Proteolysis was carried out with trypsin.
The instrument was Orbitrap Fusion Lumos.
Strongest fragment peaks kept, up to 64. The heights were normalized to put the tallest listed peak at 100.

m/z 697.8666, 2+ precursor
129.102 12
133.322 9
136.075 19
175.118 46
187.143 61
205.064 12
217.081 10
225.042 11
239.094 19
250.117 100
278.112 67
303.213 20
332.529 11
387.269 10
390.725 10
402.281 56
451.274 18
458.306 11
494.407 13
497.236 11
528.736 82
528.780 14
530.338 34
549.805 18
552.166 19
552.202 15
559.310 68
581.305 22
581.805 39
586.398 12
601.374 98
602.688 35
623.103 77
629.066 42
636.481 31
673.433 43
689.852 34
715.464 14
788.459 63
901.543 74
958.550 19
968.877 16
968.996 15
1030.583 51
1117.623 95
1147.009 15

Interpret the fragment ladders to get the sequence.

The neutral mass is 1393.719 Da for the 2+ precursor at m/z 697.8666.

Start at 19.018 (water plus a proton) and follow the y series from the C-terminus:
y1 175.118: +156.100 = R
y3 387.269: +212.151 = maybe L/I + V; order not shown
y4 458.306: +71.037 = A
y5 586.398: +128.092 = K
y6 673.433: +87.035 = S
y7 788.459: +115.026 = D
y8 901.543: +113.084 = L/I
y9 1030.583: +129.040 = E
y10 1117.623: +87.040 = S
Subtract the last y ion from the whole peptide (MH+): 277.10 = maybe N + Y; order not shown

From these steps alone: {277.10}SELDSKA{212.151}R. L stands for leucine or isoleucine, which have the same mass.

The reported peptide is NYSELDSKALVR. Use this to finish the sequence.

- NY: calculated 277.106, observed 277.10
- LV: calculated 212.152, observed 212.151
Its calculated mass is 1393.720 Da, and the precursor gives 1393.719.

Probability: 0.99
Marked peaks: 250.117: a2+; 1117.623: y10+; 901.543: y8+; 559.310: y10++; 278.112: b2+; 788.459: y7+; 1030.583: y9+; 175.118: y1+; 673.433: y6+; 136.075: Y immonium; 451.274: y8++; 586.398: y5+; 458.306: y4+; 387.269: y3+; 217.081: internal SE